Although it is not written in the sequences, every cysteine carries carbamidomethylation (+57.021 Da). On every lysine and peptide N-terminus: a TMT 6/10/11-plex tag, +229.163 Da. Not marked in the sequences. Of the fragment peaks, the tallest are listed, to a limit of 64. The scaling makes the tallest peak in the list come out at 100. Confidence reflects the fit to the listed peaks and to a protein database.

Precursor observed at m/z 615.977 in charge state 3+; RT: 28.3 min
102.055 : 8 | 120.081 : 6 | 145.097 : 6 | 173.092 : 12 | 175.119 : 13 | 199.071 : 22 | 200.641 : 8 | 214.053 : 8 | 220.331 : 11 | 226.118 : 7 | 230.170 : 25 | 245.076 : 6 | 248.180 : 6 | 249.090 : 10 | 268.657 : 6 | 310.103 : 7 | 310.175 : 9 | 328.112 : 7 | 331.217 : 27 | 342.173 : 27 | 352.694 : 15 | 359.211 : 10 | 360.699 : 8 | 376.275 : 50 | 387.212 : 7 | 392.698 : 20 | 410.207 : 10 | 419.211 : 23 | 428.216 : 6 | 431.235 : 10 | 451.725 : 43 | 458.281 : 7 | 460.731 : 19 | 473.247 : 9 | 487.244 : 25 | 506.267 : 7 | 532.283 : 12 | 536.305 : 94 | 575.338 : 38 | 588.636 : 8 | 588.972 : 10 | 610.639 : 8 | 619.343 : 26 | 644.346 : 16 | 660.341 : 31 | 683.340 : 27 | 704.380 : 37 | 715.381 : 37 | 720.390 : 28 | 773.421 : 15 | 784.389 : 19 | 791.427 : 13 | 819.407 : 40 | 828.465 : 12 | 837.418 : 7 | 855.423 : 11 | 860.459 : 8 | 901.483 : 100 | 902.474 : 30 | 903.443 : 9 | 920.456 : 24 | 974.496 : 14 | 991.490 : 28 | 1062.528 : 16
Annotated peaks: 102.055 (E immonium); 120.081 (F immonium); 145.097 (internal TA-CO); 173.092 (internal TA); 230.170 (tag ion); 245.076 (internal ED); 249.090 (internal TM[Oxidation]); 268.657 (y2++); 310.175 (y3-CH4SO++); 331.217 (b1); 342.173 (y3++); 360.699 (y4-CH4SO++); 376.275 (y1); 392.698 (y4++); 419.211 (y5-H2O++); 428.216 (y5++); 536.305 (y2); 575.338 (b3); 619.343 (y3-CH4SO); 683.340 (y3); 704.380 (b4); 720.390 (y4-CH4SO); 784.389 (y4); 791.427 (y5-CH4SO); 819.407 (b5); 837.418 (y5-H2O); 855.423 (y5); 920.456 (b6); 991.490 (b7); 1062.528 (b8)
Best candidate: TPFEDTAATM[Oxidation]CK
Estimated confidence: 99%
Mods: oxidation on M10
Formula: C73[13C]8H130N16[15N]2O26S2
Calculated mass: 1844.9054 Da
Bond coverage: 10 of 11
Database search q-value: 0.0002
Observed mass: 1844.909 Da

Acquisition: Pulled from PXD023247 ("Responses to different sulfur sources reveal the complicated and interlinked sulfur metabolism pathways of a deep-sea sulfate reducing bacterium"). Organism of origin: Oceanidesulfovibrio marinus. Sample details: run type: fraction series; strain: CS1; material: cells. The protease used was trypsin. Fragmentation: HCD; instrument: Q Exactive Plus.